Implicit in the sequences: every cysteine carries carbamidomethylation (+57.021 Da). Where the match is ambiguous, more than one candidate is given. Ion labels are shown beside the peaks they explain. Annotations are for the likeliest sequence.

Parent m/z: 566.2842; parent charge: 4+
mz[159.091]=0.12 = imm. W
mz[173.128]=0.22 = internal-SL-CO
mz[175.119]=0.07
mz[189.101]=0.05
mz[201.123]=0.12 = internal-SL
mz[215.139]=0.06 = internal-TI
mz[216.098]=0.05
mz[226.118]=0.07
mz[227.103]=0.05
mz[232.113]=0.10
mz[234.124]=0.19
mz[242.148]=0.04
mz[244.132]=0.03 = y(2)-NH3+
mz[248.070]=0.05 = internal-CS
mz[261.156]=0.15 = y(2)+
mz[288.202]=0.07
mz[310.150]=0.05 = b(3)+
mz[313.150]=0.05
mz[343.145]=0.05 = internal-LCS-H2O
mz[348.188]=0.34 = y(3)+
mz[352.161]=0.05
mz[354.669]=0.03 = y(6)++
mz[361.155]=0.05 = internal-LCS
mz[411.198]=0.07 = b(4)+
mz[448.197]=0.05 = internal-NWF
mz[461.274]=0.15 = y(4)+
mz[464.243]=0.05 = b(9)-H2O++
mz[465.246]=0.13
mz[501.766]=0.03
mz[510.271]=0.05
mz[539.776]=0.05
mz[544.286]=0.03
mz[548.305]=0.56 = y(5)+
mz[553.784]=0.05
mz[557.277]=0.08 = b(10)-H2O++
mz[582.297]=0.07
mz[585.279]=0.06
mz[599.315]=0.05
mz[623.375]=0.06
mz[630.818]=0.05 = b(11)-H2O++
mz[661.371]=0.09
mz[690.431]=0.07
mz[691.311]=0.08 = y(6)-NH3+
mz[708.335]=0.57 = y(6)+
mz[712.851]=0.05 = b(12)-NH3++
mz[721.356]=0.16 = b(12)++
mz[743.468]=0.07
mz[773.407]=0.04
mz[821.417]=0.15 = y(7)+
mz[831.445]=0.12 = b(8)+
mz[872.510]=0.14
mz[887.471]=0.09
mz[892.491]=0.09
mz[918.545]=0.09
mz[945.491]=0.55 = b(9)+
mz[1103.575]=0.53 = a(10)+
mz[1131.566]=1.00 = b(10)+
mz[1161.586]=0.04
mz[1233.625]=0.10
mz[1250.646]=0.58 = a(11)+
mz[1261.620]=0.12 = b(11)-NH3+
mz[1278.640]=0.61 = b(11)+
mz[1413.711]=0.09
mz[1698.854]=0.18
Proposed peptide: ATHTIGLHNWFYLCSLSNK (prob. 99%)
Modifications: only the fixed ones; Elemental formula: C103H152N28O28S; Error: +1.1 ppm; Matched intensity: 74%; Cleavages seen: 12 of 18; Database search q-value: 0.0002; Residues the ladder does not order: A1-H3, I5-H8, N18-K19

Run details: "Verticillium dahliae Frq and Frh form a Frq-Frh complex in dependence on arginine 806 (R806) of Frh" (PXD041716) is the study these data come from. The sample was obtained from Verticillium dahliae JR2. Sample details: strain: JR2; material: mycelium; medium: simulated xylem medium; time: 2 days; extract: GFP pull-down eluate. Proteins were cut into peptides with trypsin. Acquired on Q Exactive HF. Peaks come from MaxQuant's processed lists, in which most multiply charged fragments are given as 1+.